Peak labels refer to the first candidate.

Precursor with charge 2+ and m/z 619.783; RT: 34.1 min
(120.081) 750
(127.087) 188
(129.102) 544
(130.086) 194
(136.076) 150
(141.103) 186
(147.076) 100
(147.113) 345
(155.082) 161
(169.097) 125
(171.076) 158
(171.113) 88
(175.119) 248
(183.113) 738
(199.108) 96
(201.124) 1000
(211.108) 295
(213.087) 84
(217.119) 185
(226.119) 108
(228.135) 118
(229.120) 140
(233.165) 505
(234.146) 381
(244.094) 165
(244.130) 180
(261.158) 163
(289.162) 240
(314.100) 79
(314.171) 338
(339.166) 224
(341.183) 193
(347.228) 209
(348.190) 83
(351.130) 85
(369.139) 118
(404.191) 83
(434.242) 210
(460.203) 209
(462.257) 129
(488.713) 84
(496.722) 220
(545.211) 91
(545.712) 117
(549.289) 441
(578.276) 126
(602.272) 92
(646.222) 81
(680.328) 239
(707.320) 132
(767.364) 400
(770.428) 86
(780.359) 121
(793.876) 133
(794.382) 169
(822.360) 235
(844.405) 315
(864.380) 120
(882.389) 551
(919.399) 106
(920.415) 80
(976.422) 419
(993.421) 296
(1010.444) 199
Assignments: 147.113 y(1); 234.146 y(2); 347.228 y(3); 462.257 y(4); 549.289 y(5); 680.328 y(6); 767.364 y(7); 882.389 y(8); 1010.444 y(9); 229.120 b(2); 129.102 y(1)-H2O; 130.086 y(1)-NH3; 217.119 y(2)-NH3; 864.380 y(8)-H2O; 993.421 y(9)-NH3; 496.722 y(9)-H2O++; 211.108 b(2)-H2O; 339.166 b(3)-H2O; 201.124 a(2)
ID: EVQDSMSDLSK [0.99]
Molecular formula: C49H83N13O22S; Monoisotopic mass: 1237.5496 Da; Intensity explained: 42%; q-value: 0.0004; Precursor neutral mass: 1237.551 Da

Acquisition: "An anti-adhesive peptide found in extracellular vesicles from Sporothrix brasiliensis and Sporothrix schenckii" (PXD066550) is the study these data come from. The sample analysed here came from Sporothrix sp. The digesting enzyme was trypsin. MS/MS on Orbitrap Exploris 480, fragmentation by HCD.